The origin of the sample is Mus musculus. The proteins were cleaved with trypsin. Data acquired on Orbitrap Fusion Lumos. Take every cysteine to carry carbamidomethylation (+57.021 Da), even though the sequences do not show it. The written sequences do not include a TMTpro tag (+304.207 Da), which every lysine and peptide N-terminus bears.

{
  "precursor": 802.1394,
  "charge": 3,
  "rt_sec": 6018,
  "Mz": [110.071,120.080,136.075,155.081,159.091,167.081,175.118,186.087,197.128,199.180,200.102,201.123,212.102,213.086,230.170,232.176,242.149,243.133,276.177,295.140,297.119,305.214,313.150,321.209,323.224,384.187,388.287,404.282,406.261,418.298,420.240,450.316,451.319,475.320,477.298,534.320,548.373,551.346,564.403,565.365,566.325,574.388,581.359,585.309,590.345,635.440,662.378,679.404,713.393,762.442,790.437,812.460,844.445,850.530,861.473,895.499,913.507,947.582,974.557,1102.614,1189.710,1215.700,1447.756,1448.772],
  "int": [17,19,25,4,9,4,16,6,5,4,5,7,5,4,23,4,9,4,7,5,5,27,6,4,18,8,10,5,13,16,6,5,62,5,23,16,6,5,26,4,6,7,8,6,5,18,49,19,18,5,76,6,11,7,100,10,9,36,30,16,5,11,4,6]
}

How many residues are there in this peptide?
It contains 17 residues.

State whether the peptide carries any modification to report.
No, nothing to report.

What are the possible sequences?
1. TAGQQALQILEPSQALK (99%)

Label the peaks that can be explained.
861.473 → b6
790.437 → b5
451.319 → y1
662.378 → b4
947.582 → y6
974.557 → b7
305.214 → intact tag
564.403 → y2
477.298 → b2
635.440 → y3
534.320 → b3
1102.614 → b8
406.261 → b1
1215.700 → b9
844.445 → b6-NH3
242.149 → internal-LQ
384.187 → internal-PSQA
850.530 → y5
186.087 → internal-GQ
313.150 → internal-PSQ
762.442 → a5
200.102 → internal-QA
1189.710 → y8
295.140 → internal-PSQ-H2O
243.133 → internal-LE

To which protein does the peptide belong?
DNA polymerase kappa (Polk, Q9QUG2), residues 586 to 602.

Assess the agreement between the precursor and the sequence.
That is an error of -0.8 ppm, since the calculated m/z is 802.1400.

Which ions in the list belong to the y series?
y1, y2, y3, y5, y6 and y8.